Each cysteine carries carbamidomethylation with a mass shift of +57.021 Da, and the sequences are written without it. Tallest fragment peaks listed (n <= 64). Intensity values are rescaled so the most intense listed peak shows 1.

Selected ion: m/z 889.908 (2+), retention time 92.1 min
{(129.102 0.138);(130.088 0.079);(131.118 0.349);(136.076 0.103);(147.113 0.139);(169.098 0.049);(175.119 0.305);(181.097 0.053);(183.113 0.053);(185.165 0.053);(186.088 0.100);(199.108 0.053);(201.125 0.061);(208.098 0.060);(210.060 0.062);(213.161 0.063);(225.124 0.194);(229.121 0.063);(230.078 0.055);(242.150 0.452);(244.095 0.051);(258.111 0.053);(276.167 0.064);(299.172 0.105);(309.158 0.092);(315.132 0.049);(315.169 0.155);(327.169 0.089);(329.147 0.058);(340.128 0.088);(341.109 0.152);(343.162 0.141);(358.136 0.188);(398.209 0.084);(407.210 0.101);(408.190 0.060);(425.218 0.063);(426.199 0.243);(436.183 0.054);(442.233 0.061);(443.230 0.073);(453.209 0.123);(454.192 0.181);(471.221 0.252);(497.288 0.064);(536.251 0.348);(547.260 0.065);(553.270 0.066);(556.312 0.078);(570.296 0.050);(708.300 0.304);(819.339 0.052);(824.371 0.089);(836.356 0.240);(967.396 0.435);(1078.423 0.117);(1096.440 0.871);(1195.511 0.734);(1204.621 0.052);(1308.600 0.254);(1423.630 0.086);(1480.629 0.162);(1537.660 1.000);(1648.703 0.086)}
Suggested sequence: IQGGDIVEMQGDEMTR (very high, 99%)
Modified residues: none; Calculated monoisotopic mass: 1777.7975 Da; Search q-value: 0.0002; Protein's organism: Caenorhabditis elegans; Order not shown by the fragments: I1-Q2, G11-D12
Annotation: 175.119: y1, 185.165: int. IV-CO, 186.088: int. QG, 201.125: int. DI-CO, 213.161: int. IV, 225.124: b2-NH3, 229.121: int. DI, 230.078: int. GGD, 242.150: b2, 276.167: y2, 299.172: b3, 343.162: int. GGDI, 358.136: int. QGGD, 407.210: y3, 453.209: b5-H2O, 454.192: b5-NH3, 471.221: b5, 536.251: y4, 708.300: y6, 819.339: y7-NH3, 836.356: y7, 967.396: y8, 1078.423: y9-H2O, 1096.440: y9, 1195.511: y10, 1308.600: y11, 1423.630: y12, 1480.629: y13, 1537.660: y14, 1648.703: y15-NH3

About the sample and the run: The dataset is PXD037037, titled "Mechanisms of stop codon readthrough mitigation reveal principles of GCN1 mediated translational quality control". Species listed for the study: Caenorhabditis elegans and Homo sapiens. The protease here was trypsin. Spectra were acquired by HCD fragmentation; the instrument was Q Exactive HF.